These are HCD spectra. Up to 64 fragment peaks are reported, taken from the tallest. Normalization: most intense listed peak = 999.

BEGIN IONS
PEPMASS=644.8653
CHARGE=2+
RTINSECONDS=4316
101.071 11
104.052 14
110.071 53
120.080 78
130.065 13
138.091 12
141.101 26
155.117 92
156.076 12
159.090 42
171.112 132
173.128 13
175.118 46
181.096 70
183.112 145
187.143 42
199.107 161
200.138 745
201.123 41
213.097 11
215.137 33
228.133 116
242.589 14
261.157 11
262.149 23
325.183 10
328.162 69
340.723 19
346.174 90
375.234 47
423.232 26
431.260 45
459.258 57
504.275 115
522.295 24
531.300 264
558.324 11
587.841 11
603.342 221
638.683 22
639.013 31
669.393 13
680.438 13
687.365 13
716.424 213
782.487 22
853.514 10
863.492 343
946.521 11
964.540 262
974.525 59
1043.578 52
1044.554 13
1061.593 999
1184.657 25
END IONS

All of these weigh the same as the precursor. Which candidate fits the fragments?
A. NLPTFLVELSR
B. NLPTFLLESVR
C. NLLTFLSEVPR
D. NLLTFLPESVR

Option: A; peptide: NLPTFLVELSR. Count the b and y ions that match: 13 for A, 10 for B, 5 for C and 5 for D.

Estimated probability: 99%
Peak labels: immonium F 120.080 | internal PT-CO 171.112 | internal LS-CO 173.128 | y1 175.118 | internal PT-H2O 181.096 | internal LS-H2O 183.112 | internal PT 199.107 | a2 200.138 | internal LS 201.123 | b2 228.133 | internal FL 261.157 | y2 262.149 | b3 325.183 | internal PTF-H2O 328.162 | internal PTF 346.174 | y3 375.234 | internal LPTF 459.258 | y4 504.275 | y9-H2O^2 522.295 | y9^2 531.300 | internal PTFLV 558.324 | y10^2 587.841 | y5 603.342 | internal PTFLVE 687.365 | y6 716.424 | y7 863.492 | y8-H2O 946.521 | y8 964.540 | y9-H2O 1043.578 | y9 1061.593